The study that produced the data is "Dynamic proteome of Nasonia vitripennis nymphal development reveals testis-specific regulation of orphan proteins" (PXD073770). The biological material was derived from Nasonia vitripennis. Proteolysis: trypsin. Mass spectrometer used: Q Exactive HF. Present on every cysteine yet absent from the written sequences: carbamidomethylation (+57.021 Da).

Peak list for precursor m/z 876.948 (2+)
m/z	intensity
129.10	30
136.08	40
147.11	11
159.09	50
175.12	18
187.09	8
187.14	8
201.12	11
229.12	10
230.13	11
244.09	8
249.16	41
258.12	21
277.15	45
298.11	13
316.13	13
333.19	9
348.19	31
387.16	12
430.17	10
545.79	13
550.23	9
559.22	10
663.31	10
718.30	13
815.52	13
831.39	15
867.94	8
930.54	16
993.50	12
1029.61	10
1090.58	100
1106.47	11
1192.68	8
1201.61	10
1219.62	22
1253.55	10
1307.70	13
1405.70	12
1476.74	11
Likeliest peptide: LYAWEPSFEEQILK
Chance of being right: 90%
Modifications: none | Formula: C84H121N17O24 | Calculated monoisotopic mass: 1751.8770 Da | Matched intensity: 69% | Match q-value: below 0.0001 | Order not fixed by the main ion series: L1-Y2, P6-L13
Peak identities:
129.10  y1-H2O+
136.08  immonium Y
147.11  y1+
159.09  immonium W
230.13  internal AW-CO
249.16  a2+
258.12  internal AW
277.15  b2+
316.13  internal WE
348.19  b3+
387.16  internal AWE
545.79  y9++
550.23  internal YAWE
663.31  b5+
867.94  precursor-H2O++
1090.58  y9+
1201.61  y10-H2O+
1219.62  y10+
1405.70  y11+
1476.74  y12+